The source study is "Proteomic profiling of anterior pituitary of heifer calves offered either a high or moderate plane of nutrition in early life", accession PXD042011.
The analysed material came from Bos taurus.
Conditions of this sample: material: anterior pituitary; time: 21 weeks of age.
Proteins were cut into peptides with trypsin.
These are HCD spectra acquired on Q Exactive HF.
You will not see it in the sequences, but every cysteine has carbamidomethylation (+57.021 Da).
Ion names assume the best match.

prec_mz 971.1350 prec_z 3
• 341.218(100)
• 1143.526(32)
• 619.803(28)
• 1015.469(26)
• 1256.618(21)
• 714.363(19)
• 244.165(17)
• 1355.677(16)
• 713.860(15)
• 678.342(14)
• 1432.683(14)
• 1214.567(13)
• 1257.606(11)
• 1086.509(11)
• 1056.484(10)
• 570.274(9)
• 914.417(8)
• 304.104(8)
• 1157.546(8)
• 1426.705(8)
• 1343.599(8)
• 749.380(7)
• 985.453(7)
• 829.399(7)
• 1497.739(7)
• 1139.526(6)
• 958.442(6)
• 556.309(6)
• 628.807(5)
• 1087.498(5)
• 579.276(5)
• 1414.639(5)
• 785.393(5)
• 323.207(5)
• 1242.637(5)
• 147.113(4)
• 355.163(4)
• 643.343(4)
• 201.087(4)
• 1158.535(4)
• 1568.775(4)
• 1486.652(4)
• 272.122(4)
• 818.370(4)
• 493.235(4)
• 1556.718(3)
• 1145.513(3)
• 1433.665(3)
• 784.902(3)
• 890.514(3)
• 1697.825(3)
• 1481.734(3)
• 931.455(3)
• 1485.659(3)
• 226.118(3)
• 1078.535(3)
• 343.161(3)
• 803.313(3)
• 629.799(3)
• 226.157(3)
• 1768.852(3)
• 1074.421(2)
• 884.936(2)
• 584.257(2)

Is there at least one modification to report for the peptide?
Yes, it has acetylation on the N-terminus.

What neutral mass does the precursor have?
Result 2910.383 Da; calc: (m/z − 1.00728) × 3.

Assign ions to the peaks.
y(1): 147.113
y(2): 244.165
y(3): 341.218
y(5): 556.309
y(6): 643.343
y(8): 829.399
y(9): 958.442
y(10): 1015.469
y(11): 1086.509
y(12): 1143.526
y(13): 1214.567
y(14): 1343.599
y(15): 1414.639
y(16): 1485.659
y(17): 1556.718
b(2): 201.087
b(7): 785.393
b(8): 914.417
b(9): 985.453
b(9)(2+): 493.235
b(10): 1056.484
b(11): 1157.546
b(11)(2+): 579.276
b(12): 1256.618
b(12)(2+): 628.807
b(13): 1355.677
b(13)(2+): 678.342
b(14): 1426.705
b(14)(2+): 713.860
b(15): 1497.739
b(15)(2+): 749.380
b(16): 1568.775
b(16)(2+): 784.902
b(17): 1697.825
b(18): 1768.852
b(18)(2+): 884.936
y(2)-18: 226.157
y(3)-18: 323.207
b(11)-18: 1139.526
b(11)-18(2+): 570.274
b(12)-18(2+): 619.803
int QP: 226.118
int AEA: 272.122
int AEAA: 343.161
b(14)(2+) 13C: 714.363
y(16) 13C: 1486.652

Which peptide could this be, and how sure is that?
[Acetyl]-SAEREVAEAATVVAAAEAGAGEDASSQPPK
Confidence: 99%
Other possibilities: nothing close